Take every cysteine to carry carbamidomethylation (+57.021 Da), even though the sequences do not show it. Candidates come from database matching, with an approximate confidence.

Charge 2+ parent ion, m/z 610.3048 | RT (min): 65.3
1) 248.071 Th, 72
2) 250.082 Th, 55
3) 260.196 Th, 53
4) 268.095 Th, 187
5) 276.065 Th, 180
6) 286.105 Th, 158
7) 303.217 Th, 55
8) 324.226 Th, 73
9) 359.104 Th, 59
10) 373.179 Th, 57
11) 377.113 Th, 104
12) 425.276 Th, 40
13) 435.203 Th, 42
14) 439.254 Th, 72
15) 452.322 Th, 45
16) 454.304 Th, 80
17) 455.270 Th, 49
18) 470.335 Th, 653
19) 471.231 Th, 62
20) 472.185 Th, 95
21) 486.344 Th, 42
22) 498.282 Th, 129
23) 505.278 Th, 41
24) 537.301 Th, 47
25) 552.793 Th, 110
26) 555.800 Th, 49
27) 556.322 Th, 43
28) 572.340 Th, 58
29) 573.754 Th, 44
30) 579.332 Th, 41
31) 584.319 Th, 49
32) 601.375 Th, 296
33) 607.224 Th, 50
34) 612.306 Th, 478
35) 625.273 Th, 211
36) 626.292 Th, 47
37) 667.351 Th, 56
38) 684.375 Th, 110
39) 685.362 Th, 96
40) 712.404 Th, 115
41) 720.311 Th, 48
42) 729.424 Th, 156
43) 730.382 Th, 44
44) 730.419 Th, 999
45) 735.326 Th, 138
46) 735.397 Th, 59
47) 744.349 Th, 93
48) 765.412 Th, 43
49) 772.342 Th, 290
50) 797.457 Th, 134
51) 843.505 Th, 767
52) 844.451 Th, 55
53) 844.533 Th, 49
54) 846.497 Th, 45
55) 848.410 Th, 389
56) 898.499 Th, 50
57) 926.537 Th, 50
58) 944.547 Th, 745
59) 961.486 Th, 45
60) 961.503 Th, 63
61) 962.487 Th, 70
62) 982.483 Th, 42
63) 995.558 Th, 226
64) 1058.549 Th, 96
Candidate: DCTIEMPILK, 99%
Chemical formula: C52H90N12O17S2 | Monoisotopic mass: 1218.5988 Da | Bonds covered: 7 of 9 | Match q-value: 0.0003
Identified fragments: 260.196 = y_2 | 470.335 = y_4 | 601.375 = y_5 | 730.419 = y_6 | 843.505 = y_7 | 944.547 = y_8 | 552.793 = y_9(2+) | 276.065 = b_2 | 377.113 = b_3 | 452.322 = y_4-18 | 712.404 = y_6-18 | 926.537 = y_8-18 | 359.104 = b_3-18 | 472.185 = b_4-18 | 248.071 = a_2 | 324.226 = int. PIL | 455.270 = int. MPIL | 471.231 = int. IEMP

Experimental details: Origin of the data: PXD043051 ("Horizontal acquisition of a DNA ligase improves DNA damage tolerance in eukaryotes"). The sample material stems from Adineta vaga. The sample: material: whole animal soluble protein extract. Protease for the digest: trypsin. The mass spectrometer was timsTOF Pro.